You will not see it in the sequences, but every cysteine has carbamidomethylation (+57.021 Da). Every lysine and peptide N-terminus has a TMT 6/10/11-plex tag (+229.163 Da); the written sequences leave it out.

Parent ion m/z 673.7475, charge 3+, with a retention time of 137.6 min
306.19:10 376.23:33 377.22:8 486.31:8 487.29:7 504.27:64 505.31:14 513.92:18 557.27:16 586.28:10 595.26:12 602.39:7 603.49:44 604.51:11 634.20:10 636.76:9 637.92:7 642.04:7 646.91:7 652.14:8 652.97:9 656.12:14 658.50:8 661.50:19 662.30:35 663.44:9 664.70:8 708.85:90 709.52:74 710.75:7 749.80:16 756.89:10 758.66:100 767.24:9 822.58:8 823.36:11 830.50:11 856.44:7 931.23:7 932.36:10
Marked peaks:
376.23 → y1
377.22 → y1 M+1
486.31 → y2-18
504.27 → y2
505.31 → y2 M+1
513.92 → b8^2
557.27 → b3
586.28 → b9-18^2 or y3-17
595.26 → b9^2
603.49 → y3
604.51 → y3 M+1
708.85 → b11^2
758.66 → b12^2
822.58 → b13^2
830.50 → y5
856.44 → b6
Best candidate: DIVISVGIYNLVQK
Posterior probability: 90%
Modified residues: only the fixed ones; Formula: C88[13C]8H161N19[15N]2O25; Error: +1.2 ppm; Matched intensity: 59%; Backbone bonds with an ion: 7 of 13; Taxon: Homo sapiens; Observed mass: 2018.221 Da

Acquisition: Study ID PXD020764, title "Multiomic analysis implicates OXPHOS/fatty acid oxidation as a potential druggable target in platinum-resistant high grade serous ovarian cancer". The sample was obtained from Homo sapiens. Paired high grade serous ovarian cancer cell lines taken from three patients before and after acquiring platinum resistance were treated with carboplatin (8 and 24 hours) or vehicle, in biological triplicate, and profiled by multiomics to find pathways linked to resistance. These runs are the acetylome of the cell lines, multiplexed as six TMT-10plex groups, each with a pooled bridge channel. Sample conditions: material: cells; health: high grade serous ovarian cancer; extract: acetyl-lysine peptide enrichment (acetylome); multiplexed conditions: cell line pairs (platinum-sensitive and resistant), carboplatin 8 h, 24 h or vehicle, plus bridge channel. For digestion, trypsin was used. The measurements used Orbitrap Fusion as the mass spectrometer and CID for fragmentation. Fragment m/z values are accurate only to about 0.5.